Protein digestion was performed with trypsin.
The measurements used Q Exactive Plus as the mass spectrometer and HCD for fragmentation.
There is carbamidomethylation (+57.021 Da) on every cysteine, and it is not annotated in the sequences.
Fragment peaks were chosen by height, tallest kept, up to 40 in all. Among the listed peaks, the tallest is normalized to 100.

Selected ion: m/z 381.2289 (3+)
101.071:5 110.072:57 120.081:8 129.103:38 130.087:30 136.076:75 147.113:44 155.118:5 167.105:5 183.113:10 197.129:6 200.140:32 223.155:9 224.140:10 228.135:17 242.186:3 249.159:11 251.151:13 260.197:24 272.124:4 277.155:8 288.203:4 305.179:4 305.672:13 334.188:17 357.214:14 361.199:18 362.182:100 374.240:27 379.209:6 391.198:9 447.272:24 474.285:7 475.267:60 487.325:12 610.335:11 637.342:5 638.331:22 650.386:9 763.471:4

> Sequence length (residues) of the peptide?
9 amino acid residues.

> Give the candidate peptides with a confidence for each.
QLHLYINLK (high)

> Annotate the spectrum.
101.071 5 a1+
110.072 57 imm H
120.081 8 unassigned
129.103 38 y1-H2O+
130.087 30 y1-NH3+
136.076 75 imm Y
147.113 44 y1+
155.118 5 unassigned
167.105 5 unassigned
183.113 10 unassigned
197.129 6 unassigned
200.140 32 internal-IN-CO
223.155 9 internal-LH-CO
224.140 10 b2-H2O+
228.135 17 internal-IN
242.186 3 y2-H2O+
249.159 11 internal-LY-CO
251.151 13 internal-LH
260.197 24 y2+
272.124 4 unassigned
277.155 8 internal-LY
288.203 4 unassigned
305.179 4 unassigned
305.672 13 unassigned
334.188 17 unassigned
357.214 14 y3-NH3+
361.199 18 b3-H2O+
362.182 100 b3-NH3+
374.240 27 y3+
379.209 6 b3+
391.198 9 internal-YIN
447.272 24 unassigned
474.285 7 b4-H2O+
475.267 60 b4-NH3+
487.325 12 y4+
610.335 11 unassigned
637.342 5 b5-H2O+
638.331 22 b5-NH3+
650.386 9 y5+
763.471 4 y6+

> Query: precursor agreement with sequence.
The calculated m/z is 381.2291, so the error is -0.6 ppm.

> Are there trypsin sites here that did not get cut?
None.